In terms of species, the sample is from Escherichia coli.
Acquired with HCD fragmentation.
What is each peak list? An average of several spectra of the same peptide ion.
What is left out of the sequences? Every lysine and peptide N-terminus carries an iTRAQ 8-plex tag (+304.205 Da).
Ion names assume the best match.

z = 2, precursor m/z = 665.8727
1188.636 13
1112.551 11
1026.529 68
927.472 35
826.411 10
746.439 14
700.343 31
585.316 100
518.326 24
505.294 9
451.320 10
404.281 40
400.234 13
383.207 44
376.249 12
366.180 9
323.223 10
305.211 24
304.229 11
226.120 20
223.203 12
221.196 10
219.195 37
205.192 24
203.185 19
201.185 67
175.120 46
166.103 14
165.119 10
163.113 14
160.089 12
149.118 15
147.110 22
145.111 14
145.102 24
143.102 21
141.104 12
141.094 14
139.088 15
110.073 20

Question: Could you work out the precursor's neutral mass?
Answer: 1329.731 Da, which is the difference m/z − 1.00728 multiplied by 2.

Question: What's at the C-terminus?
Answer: R, that is, arginine.

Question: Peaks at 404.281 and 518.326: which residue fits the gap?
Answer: The step is 114.045; asparagine (N) has residue mass 114.043 and matches it.

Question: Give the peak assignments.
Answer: 175.120 y1 | 226.120 GAP internal | 305.211 tag ion | 383.207 y3-NH3 | 400.234 y3 | 404.281 b1 | 518.326 b2 | 585.316 y6 | 700.343 y7 | 746.439 b4 | 927.472 y9

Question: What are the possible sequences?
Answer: VNIN(+0.98)GGAPQR
Reliability: 99%
Lower-ranked matches: none close